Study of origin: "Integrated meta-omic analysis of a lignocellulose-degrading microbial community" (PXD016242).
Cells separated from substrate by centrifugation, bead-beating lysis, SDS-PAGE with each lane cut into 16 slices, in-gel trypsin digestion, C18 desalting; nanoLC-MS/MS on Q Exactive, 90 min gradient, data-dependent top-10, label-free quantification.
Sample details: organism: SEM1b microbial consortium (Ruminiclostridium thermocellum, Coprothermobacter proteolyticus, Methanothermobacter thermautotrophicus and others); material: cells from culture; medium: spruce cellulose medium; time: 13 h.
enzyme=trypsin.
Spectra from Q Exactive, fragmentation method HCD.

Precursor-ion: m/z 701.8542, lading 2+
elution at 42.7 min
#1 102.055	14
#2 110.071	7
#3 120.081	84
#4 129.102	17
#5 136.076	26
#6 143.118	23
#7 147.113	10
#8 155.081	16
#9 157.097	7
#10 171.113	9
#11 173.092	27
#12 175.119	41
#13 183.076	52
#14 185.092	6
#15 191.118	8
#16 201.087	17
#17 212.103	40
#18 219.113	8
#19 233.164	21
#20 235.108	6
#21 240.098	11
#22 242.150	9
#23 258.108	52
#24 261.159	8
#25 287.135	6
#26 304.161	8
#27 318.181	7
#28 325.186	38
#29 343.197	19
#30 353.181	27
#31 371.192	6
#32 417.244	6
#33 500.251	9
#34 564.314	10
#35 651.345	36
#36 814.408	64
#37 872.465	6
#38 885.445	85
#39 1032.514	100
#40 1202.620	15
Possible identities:
- EAGLFAYSFIER	99%
PTMs: none
Formula: C66H95N15O19
Calculated mass: 1401.6929 Da
Intensity explained: 85%
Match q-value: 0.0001
Protein: 4-hydroxythreonine-4-phosphate dehydrogenase (pdxA, B5Y706)
Location: 94-105
Order taken from the database: E1-A2
Fragment assignments: 102.06 [a(1)] | 120.08 [Imm-F] | 136.08 [Imm-Y] | 143.12 [internal GL-CO] | 171.11 [internal GL] | 173.09 [a(2)] | 175.12 [y(1)] | 183.08 [b(2)-H2O] | 191.12 [internal FA-CO] | 201.09 [b(2)] | 219.11 [internal FA] | 233.16 [internal LF-CO] | 235.11 [internal AY] | 240.10 [b(3)-H2O] | 242.15 [internal AGL] | 258.11 [b(3)] | 261.16 [internal LF] | 287.14 [y(2)-NH3] | 304.16 [y(2)] | 318.18 [internal GLF] | 343.20 [a(4)] | 353.18 [b(4)-H2O] | 371.19 [b(4)] | 417.24 [y(3)] | 500.25 [b(5)-H2O] | 564.31 [y(4)] | 651.35 [y(5)] | 814.41 [y(6)] | 885.45 [y(7)] | 1032.51 [y(8)] | 1202.62 [y(10)]